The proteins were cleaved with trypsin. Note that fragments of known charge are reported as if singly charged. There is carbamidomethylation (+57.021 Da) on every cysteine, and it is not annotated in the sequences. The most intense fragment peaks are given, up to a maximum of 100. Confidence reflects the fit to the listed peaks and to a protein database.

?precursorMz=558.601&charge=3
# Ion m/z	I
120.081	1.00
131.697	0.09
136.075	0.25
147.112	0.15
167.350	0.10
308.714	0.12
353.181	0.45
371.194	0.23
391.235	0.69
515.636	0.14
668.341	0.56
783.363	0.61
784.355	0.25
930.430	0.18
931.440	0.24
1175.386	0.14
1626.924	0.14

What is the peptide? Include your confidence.
1. EQLLEMFDYNPFK (99%)

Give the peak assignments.
120.081 (imm F), 136.075 (imm Y), 147.112 (y1), 353.181 (b3-H2O), 371.194 (b3), 391.235 (y3), 668.341 (y5), 783.363 (y6), 930.430 (y7)

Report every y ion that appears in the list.
y1, y3, y5, y6 and y7.

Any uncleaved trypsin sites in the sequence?
Missed cleavages: none.

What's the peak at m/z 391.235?
m/z 391.235 is identified as y3, representing the last 3 residues (PFK), charge 1+.

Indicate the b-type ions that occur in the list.
b3.